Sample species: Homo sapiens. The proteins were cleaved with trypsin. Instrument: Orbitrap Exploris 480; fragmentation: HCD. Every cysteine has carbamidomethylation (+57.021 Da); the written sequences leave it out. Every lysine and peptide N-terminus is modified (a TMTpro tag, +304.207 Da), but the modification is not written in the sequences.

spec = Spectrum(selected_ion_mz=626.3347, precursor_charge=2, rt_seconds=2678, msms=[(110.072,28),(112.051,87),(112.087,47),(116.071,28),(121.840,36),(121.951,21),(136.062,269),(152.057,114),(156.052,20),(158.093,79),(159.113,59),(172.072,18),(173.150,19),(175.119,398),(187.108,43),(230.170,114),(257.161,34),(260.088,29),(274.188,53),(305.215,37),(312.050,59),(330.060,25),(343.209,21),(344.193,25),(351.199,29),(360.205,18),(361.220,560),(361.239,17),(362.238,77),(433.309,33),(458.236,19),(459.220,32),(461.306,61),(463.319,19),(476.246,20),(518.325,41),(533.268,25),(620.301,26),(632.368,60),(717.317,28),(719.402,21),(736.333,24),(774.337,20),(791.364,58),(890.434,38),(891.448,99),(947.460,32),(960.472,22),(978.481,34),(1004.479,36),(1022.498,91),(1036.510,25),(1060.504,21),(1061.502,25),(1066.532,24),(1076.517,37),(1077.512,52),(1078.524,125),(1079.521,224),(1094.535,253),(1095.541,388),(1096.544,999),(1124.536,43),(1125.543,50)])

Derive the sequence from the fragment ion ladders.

Precursor neutral mass is 1250.655 Da (m/z 626.3347, charge state 2+).

y series (read from the C-terminus; start 19.018, water plus a proton):
y1 175.119: +156.101 = R
y2 274.188: +99.069 = V
y3 361.220: +87.032 = S
y4 476.246: +115.026 = D
y5 533.268: +57.022 = G
y6 620.301: +87.033 = S
y8 791.364: +171.063 = a gap that could be G + N
y9 890.434: +99.070 = V
Subtracting the last y ion from MH+: 361.23 = G with the terminal +304.21

b fragments, read from the N-terminus, starting with one proton (1.007):
b1 362.238: +361.231 = G with the terminal +304.21
b2 461.306: +99.068 = V
b3 518.325: +57.019 = G
b4 632.368: +114.043 = N
b5 719.402: +87.034 = S
b7 891.448: +172.046 = a gap that could be D + G
b8 978.481: +87.033 = S
From the final b ion to the whole peptide (MH+ minus water): 255.17 = a gap that could be R + V

Answer: the peptide is GVGNSGDSVR, with calculated mass 1250.654 Da.

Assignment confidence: 99%
Interpreted peaks: 175.12 y1, 274.19 y2, 361.22 y3, 476.25 y4, 533.27 y5, 620.30 y6, 791.36 y8, 890.43 y9, 362.24 b1, 461.31 b2, 518.33 b3, 632.37 b4, 719.40 b5, 891.45 b7, 978.48 b8, 158.09 y1-NH3, 257.16 y2-NH3, 343.21 y3-H2O, 344.19 y3-NH3, 458.24 y4-H2O, 459.22 y4-NH3, 717.32 y7-NH3, 774.34 y8-NH3, 960.47 b8-H2O, 433.31 a2, 260.09 int. SGD, 112.09 imm R-NH3, 305.22 intact tag